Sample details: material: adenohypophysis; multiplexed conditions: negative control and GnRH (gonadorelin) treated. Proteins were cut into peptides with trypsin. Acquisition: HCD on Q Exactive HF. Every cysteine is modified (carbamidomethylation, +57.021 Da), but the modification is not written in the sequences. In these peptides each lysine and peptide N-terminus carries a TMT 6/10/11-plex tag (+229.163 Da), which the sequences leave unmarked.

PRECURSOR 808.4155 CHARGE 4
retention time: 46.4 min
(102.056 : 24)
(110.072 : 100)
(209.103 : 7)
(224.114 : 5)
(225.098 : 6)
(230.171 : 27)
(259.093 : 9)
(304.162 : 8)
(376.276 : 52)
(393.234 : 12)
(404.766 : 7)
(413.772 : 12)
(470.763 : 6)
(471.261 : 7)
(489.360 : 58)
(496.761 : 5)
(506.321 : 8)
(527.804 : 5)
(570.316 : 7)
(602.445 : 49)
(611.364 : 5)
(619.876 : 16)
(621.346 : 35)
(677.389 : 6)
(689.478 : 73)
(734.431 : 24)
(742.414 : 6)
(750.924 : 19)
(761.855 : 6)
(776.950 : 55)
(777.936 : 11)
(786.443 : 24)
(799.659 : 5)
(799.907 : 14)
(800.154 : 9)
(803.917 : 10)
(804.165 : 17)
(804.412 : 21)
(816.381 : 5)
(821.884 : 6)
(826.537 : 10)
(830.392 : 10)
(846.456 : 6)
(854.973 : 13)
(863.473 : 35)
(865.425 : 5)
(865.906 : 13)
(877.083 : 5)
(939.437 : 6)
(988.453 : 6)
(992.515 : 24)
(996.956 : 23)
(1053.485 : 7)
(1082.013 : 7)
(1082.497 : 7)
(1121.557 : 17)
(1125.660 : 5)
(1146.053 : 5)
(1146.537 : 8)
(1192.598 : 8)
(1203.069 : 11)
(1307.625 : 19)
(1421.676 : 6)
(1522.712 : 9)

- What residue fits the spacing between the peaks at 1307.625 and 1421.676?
  It works out to 114.051, which fits asparagine (N) (residue mass 114.043).

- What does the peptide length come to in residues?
  24 residues.

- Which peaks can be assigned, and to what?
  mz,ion
376.276,y(1) +K
489.360,y(2) +I
602.445,y(3) +I
689.478,y(4) +S
826.537,y(5) +H
413.772,y(5)++
1125.660,y(8) +GQN
619.876,y(9)++ +L
677.389,y(10)++ +D
750.924,y(11)++ +F
786.443,y(12)++ +A
854.973,y(13)++ +H
570.316,y(13)+++
393.234,b(1) +Y
506.321,b(2) +L
621.346,b(3) +D
734.431,b(4) +L
863.473,b(5) +E
992.515,b(6) +E
1121.557,b(7) +E
1192.598,b(8) +A
1307.625,b(9) +D
1421.676,b(10) +N
1522.712,b(11) +T
830.392,b(12)++ +H
865.906,b(13)++ +A
939.437,b(14)++ +F
996.956,b(15)++ +D
1082.013,b(17)++ +LG
1203.069,b(19)++ +QN
404.766,y(5)-H2O++
611.364,y(9)-NH3++
742.414,y(11)-NH3++
777.936,y(12)-NH3++
846.456,y(13)-NH3++
821.884,b(12)-NH3++
988.453,b(15)-NH3++
803.917,prec-H2O++++
804.165,prec-NH3++++
209.103,int. HA
225.098,int. HS
259.093,int. EE
102.056,imm. E
110.072,imm. H
230.171,cleaved tag
804.412,prec-NH3++++ isotope

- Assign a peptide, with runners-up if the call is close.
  {"YLDLEEEADNTHAFDLGQNHSIIK": "99%"}

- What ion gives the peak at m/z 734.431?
  The signal at m/z 734.431 is annotated b(4): the first 4 residues (YLDL), charge 1+.

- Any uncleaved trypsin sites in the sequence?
  No missed cleavages.